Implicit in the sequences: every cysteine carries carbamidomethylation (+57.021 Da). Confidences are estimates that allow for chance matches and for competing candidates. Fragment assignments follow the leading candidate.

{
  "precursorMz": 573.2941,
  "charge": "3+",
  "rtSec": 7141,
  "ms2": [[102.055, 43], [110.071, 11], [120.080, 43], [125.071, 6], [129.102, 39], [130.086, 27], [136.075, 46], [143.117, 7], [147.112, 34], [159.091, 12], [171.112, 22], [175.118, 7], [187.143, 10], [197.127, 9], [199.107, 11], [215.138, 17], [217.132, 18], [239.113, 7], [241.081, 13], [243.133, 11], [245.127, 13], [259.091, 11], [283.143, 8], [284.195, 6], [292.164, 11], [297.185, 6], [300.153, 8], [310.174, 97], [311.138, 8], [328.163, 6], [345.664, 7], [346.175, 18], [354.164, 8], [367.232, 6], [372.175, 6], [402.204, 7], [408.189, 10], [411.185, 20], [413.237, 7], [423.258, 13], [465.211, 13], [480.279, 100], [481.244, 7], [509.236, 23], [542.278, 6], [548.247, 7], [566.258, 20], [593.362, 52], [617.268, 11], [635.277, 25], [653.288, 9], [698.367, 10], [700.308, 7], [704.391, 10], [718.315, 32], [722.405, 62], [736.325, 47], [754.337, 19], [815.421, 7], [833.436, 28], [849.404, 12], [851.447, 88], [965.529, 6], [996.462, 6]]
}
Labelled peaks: y1 +K at 147.112; y2 +Y at 310.174; y3 +L at 423.258; y4 +G at 480.279; y5 +L at 593.362; y5++ at 297.185; y6 +E at 722.405; y7 +E at 851.447; b2 +TP at 199.107; b3 +F at 346.175; b4 +Y at 509.236; b5 +G at 566.258; b6 +S at 653.288; b7 +T at 754.337; b9 +LE at 996.462; y1-H2O at 129.102; y1-NH3 at 130.086; y2-H2O at 292.164; y6-H2O at 704.391; y7-H2O at 833.436; b3-H2O at 328.163; b5-H2O at 548.247; b6-H2O at 635.277; b7-H2O at 736.325; b8-H2O at 849.404; a2 at 171.112; a4 at 481.244; int TL-CO at 187.143; int TL-H2O at 197.127; int TL at 215.138; int PF-CO at 217.132; int EE-H2O at 241.081; int LE at 243.133; int PF at 245.127; int EE at 259.091; int FY-CO at 283.143; int LGL at 284.195; int ELG at 300.153; int FY at 311.138; int LEE-H2O at 354.164; int LEE at 372.175; int PFY at 408.189; int ELGL at 413.237; int PFYG at 465.211; Imm-E at 102.055; Imm-F at 120.080; Imm-Y at 136.075
Best candidate: TPFYGSTLEELGLYK
Est. probability: 98%
Next best: n/a
Mods: none
Mass error: -0.3 ppm
Share of listed intensity explained: 87%
Bonds covered: 13 of 14
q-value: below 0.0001
Observed mass: 1716.860 Da
Order taken from the database: T1-P2

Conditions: The study asks how loss of mitochondrial tRNA and ribosomal protein genes has reshaped the mitochondrial translation machinery, by comparing proteomes of purified mitochondria, purified chloroplasts and total leaf tissue across flowering plants with different mitochondrial gene content. Two biological replicates were taken per species and sample type. This subset holds the Arabidopsis thaliana purified chloroplast replicates. Experimental condition: organism: Arabidopsis thaliana; strain: Col-0; material: purified chloroplasts from rosette leaves; time: about 9 weeks after sowing; medium: potting mix, short day (10 h light); extract: PreOmics iST lysis, S-trap tryptic digest. The protease here was trypsin. Which instrument and fragmentation? Q Exactive HF and HCD.